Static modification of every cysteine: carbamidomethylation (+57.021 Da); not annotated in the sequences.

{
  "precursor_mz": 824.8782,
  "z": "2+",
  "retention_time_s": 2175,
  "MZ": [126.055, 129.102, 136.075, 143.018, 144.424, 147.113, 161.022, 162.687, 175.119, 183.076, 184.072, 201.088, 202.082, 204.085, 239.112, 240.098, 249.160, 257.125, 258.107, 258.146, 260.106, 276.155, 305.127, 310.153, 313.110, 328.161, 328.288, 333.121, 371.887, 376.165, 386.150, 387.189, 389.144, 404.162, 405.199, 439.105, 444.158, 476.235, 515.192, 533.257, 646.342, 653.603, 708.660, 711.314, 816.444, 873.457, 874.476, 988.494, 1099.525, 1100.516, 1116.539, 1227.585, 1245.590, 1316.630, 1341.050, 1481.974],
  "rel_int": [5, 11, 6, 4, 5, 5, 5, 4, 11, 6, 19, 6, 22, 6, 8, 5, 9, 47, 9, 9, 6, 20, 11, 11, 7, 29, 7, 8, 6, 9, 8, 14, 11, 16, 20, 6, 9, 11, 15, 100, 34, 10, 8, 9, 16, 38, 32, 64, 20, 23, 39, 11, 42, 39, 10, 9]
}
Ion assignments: 147.113 = y1 +K; 276.155 = y2 +E; 405.199 = y3 +E; 476.235 = y4 +A; 533.257 = y5 +G; 646.342 = y6 +I; 816.444 = y8 +GL; 873.457 = y9 +G; 988.494 = y10 +D; 1116.539 = y11 +Q; 1245.590 = y12 +E; 1316.630 = y13 +A; 202.082 = b3 +GSG; 333.121 = b4 +M; 404.162 = b5 +A; 129.102 = y1-H2O; 258.146 = y2-H2O; 387.189 = y3-H2O; 1099.525 = y11-NH3; 1227.585 = y12-H2O; 184.072 = b3-H2O; 386.150 = b5-H2O; 515.192 = b6-H2O; 305.127 = a4; 376.165 = a5; 183.076 = internal AE-H2O; 201.088 = internal AE; 240.098 = internal EQ-H2O; 258.107 = internal EQ; 260.106 = internal GMA
Top candidate: GSGMAEQDGGLIGAEEK, high, 99%
Modified residues: none; Elemental formula: C66H109N19O28S; Error: +0.5 ppm; Bonds covered: 13 of 16; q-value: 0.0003; Precursor neutral mass: 1647.742 Da; Order not fixed by the main ion series: G1-G3, G10-L11

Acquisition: The sample analysed here came from Mus musculus. Experimental condition: material: cerebrospinal fluid; extract: ENRICH-iST bead enrichment. Enzyme used for proteolysis: trypsin. Mass spectrometer used: Q Exactive.